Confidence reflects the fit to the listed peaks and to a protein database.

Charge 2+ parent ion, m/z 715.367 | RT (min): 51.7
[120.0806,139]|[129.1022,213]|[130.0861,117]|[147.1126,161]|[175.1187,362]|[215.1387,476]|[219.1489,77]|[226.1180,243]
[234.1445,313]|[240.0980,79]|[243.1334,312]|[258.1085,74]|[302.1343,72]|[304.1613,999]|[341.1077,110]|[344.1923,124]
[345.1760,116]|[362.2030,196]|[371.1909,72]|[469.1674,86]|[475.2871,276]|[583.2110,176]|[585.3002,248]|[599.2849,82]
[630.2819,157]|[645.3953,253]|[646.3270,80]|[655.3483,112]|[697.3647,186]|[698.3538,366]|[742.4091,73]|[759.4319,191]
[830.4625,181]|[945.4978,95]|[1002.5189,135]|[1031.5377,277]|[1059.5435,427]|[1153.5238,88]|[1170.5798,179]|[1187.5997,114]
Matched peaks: y1 (147.1126), y2 (234.1445), y3 (362.2030), y4 (475.2871), y6 (645.3953), y7 (759.4319), y9 (945.4978), y10 (1002.5189), y11 (1059.5435), y12 (1187.5997), b2 (243.1334), b3 (371.1909), y1-H2O (129.1022), y1-NH3 (130.0861), y3-H2O (344.1923), y3-NH3 (345.1760), y7-NH3 (742.4091), y12-NH3 (1170.5798), y12-H2O++ (585.3002), a2 (215.1387), internal-EQ-H2O (240.0980), internal-EQ (258.1085)
Call: IEQGGDANGLLQSK (firm)
Modifications: none | Intensity explained: 53% | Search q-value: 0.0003 | Stretches of unproven order: I1-E2, D6-A7, G9-L10

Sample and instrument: This one is from Marchantia polymorpha. The protease here was trypsin. Acquisition details: instrument Orbitrap Exploris 480, fragmentation HCD.